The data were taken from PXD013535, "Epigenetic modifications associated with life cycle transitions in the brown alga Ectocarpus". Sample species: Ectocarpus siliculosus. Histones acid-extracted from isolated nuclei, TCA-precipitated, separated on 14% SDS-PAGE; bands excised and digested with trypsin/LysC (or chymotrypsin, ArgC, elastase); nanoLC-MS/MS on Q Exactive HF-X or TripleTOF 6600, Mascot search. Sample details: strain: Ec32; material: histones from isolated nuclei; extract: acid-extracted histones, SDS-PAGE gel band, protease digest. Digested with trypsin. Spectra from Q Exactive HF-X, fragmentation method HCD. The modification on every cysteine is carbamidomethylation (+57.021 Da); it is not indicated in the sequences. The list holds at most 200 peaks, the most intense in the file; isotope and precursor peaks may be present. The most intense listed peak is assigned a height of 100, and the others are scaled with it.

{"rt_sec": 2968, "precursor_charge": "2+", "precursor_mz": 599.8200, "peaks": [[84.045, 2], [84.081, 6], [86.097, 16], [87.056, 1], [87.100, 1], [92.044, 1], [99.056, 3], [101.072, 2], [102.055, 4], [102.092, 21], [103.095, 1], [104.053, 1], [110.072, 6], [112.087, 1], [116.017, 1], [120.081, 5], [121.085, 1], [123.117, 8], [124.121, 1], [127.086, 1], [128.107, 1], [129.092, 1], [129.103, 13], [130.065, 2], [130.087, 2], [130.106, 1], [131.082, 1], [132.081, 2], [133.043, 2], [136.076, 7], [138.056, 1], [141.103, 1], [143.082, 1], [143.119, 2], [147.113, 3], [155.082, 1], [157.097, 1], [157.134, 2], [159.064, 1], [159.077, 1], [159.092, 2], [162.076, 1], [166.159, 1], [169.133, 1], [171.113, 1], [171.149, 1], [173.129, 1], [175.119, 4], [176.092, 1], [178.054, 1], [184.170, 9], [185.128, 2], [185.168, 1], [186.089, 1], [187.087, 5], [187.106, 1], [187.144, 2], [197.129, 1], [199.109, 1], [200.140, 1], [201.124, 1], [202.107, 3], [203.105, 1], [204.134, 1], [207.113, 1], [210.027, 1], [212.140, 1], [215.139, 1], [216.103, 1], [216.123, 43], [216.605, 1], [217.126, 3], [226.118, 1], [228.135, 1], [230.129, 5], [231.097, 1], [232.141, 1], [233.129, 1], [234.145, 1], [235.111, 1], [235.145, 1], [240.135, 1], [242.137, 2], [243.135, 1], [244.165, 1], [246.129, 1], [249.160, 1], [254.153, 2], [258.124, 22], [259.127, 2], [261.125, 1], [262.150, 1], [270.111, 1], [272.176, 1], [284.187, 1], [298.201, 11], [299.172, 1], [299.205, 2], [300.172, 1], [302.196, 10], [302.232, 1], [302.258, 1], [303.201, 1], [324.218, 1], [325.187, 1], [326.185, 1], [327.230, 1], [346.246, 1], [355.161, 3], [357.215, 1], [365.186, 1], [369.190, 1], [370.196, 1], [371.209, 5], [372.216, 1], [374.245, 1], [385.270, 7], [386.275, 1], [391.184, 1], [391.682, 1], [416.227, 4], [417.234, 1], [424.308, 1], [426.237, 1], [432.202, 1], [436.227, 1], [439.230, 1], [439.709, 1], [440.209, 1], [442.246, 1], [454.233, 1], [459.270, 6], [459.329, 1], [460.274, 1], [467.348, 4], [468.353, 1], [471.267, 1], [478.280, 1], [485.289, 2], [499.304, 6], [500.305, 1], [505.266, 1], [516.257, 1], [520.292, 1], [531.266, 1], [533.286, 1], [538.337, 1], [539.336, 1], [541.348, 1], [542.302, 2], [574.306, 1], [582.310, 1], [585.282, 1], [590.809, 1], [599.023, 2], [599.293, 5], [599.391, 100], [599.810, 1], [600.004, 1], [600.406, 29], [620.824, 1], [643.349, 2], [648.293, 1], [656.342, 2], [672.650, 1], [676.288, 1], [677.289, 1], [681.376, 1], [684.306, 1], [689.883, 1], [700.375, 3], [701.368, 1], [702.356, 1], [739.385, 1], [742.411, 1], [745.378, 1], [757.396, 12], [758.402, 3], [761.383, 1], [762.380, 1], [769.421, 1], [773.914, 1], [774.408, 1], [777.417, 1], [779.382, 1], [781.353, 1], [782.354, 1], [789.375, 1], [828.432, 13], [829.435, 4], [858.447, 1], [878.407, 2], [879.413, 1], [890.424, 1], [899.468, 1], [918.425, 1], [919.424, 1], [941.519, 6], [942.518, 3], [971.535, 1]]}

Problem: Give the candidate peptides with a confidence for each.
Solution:
* AWLAGGTGGPVGR	near certain, 99%

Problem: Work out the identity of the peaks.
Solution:
Imm-L/I	86.097
Imm-L/I 13C	87.100
Imm-R-NH3	112.087
Imm-W	159.092
y1	175.119
internal AGG	186.089
a2	230.129
y2	232.141
internal GPV	254.153
b2	258.124
b2 13C	259.127
internal LAGG	299.172
b3	371.209
b3 13C	372.216
b4	442.246
y11++	471.267
y5	485.289
y6	542.302
precursor-H2O++	590.809
y7	643.349
y8	700.375
y9-H2O	739.385
y9	757.396
y9 13C	758.402
y10	828.432
y10 13C	829.435
y11	941.519
y11 13C	942.518

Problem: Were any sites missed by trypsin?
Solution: None present.

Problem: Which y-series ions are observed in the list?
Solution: y1, y2, y5, y6, y7, y8, y9, y10 and y11.